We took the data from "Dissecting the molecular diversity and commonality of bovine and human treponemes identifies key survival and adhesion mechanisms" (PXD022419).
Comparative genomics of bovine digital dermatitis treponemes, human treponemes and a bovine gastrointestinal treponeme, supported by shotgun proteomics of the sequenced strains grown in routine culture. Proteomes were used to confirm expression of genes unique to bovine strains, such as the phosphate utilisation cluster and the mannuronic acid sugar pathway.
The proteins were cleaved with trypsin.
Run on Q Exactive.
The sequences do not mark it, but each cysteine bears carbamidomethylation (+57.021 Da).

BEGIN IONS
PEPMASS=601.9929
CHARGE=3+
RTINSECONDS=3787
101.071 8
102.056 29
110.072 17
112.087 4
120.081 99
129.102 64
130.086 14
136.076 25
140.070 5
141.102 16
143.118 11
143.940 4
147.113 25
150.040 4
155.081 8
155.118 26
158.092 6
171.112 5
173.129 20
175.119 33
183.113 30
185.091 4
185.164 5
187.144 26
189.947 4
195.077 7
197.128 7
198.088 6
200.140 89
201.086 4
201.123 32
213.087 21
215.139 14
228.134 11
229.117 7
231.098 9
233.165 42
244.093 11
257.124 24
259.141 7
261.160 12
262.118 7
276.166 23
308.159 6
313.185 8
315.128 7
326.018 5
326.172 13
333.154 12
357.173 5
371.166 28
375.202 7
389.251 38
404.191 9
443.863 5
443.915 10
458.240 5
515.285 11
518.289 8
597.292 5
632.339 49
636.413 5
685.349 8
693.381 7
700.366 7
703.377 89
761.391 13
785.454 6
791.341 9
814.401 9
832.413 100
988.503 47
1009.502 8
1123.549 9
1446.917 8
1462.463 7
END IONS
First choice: LFNAAVSLGVEANEITR - 99%
PTMs: none
Chemical formula: C79H130N22O26
Monoisotopic mass: 1802.9527 Da
Precursor mass error: +2.3 ppm
Precursor neutral mass: 1802.957 Da
Interpreted peaks: 102.056 -> imm. E, 112.087 -> imm. R-NH3, 120.081 -> imm. F, 143.118 -> int. AV-CO, 158.092 -> y1-NH3+, 171.112 -> int. AV, 173.129 -> int. SL-CO, 175.119 -> y1+, 183.113 -> int. SL-H2O, 187.144 -> int. IT-CO, 197.128 -> int. IT-H2O, 201.086 -> int. EA, 201.123 -> int. SL, 215.139 -> int. IT, 229.117 -> int. VE, 233.165 -> a2+, 244.093 -> int. NE, 257.124 -> int. NAA, 259.141 -> y2-NH3+, 261.160 -> b2+, 262.118 -> int. FN, 276.166 -> y2+, 308.159 -> y5-NH3++, 315.128 -> int. EAN, 333.154 -> int. FNA, 375.202 -> b3+, 389.251 -> y3+, 404.191 -> int. FNAA, 518.289 -> y4+, 632.339 -> y5+, 703.377 -> b7+, 814.401 -> y7-H2O+, 832.413 -> y7+, 988.503 -> y9+